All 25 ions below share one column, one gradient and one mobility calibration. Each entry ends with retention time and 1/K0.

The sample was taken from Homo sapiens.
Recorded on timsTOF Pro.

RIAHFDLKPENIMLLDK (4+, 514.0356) RT 36.2 min; 1/K0 = 0.811
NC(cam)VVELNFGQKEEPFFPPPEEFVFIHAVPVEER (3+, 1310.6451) RT 53.1 min; 1/K0 = 1.173
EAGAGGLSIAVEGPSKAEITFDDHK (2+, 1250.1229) RT 34.6 min; 1/K0 = 1.279
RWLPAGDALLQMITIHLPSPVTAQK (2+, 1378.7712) RT 55.7 min; 1/K0 = 1.374
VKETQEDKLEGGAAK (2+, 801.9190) RT 11.5 min; 1/K0 = 1.010
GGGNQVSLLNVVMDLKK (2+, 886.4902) RT 44.9 min; 1/K0 = 1.125
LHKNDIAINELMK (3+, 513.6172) RT 25.7 min; 1/K0 = 0.810
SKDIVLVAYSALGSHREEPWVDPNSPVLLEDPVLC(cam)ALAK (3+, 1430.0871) RT 54.3 min; 1/K0 = 1.385
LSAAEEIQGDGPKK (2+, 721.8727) RT 17.8 min; 1/K0 = 0.996
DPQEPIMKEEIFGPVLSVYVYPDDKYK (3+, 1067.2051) RT 48.9 min; 1/K0 = 1.258
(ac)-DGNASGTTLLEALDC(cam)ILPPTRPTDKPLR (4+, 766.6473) RT 53.0 min; 1/K0 = 0.938
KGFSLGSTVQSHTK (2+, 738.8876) RT 17.1 min; 1/K0 = 1.007
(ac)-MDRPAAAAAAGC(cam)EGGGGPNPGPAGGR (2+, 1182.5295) RT 24.2 min; 1/K0 = 1.182
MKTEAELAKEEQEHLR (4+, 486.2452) RT 19.5 min; 1/K0 = 0.747
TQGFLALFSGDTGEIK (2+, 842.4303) RT 49.4 min; 1/K0 = 1.056
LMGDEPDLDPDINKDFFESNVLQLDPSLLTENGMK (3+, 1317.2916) RT 56.6 min; 1/K0 = 1.149
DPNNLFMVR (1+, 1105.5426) RT 35.7 min; 1/K0 = 1.418
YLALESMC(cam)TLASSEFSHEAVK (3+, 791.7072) RT 43.5 min; 1/K0 = 1.018
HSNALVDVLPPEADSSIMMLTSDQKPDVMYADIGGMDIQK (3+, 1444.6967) RT 52.4 min; 1/K0 = 1.152
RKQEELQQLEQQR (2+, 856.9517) RT 15.8 min; 1/K0 = 1.015
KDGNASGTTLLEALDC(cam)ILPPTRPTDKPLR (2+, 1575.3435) RT 45.8 min; 1/K0 = 1.388
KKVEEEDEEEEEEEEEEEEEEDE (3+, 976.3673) RT 21.6 min; 1/K0 = 0.898
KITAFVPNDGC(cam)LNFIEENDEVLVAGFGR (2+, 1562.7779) RT 52.4 min; 1/K0 = 1.391
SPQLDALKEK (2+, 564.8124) RT 18.1 min; 1/K0 = 0.886
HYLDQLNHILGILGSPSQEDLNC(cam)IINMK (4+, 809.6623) RT 56.7 min; 1/K0 = 1.004